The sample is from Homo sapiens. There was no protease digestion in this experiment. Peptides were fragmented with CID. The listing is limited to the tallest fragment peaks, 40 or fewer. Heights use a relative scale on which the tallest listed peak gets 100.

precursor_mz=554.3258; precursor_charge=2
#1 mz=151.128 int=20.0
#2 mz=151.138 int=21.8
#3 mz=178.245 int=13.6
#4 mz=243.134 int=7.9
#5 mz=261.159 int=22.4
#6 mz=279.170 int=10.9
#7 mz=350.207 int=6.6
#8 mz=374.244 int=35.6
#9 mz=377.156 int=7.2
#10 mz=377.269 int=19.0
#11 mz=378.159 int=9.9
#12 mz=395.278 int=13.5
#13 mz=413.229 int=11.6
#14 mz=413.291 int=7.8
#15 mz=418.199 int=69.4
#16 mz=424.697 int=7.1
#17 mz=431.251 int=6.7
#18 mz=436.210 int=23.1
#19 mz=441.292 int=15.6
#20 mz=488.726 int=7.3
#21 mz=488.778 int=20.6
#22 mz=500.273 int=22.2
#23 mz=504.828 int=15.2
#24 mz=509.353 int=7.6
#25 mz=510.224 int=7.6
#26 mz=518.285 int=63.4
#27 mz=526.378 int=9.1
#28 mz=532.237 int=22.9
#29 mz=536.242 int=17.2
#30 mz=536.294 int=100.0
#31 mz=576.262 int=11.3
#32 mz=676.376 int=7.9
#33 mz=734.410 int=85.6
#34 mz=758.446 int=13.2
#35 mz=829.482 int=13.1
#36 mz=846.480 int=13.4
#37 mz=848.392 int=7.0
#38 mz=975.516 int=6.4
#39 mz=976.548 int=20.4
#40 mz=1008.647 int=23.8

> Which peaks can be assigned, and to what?
  279.170 y2 +FL
  350.207 y3 +A
  734.410 y7
  261.159 b2 +IF
  374.244 b3 +I
  758.446 b7
  829.482 b8 +A
  976.548 b9 +F

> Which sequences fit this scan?
IFIPSSIAFL
P(correct): 0.99

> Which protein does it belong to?
Estradiol 17-beta-dehydrogenase 11 (HSD17B11, Q8NBQ5), residues 257 to 266.

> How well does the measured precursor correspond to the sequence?
By calculation the m/z is 554.3261, which means an error of -0.5 ppm.

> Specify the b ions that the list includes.
b2, b3, b7, b8 and b9.

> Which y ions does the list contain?
y2, y3 and y7.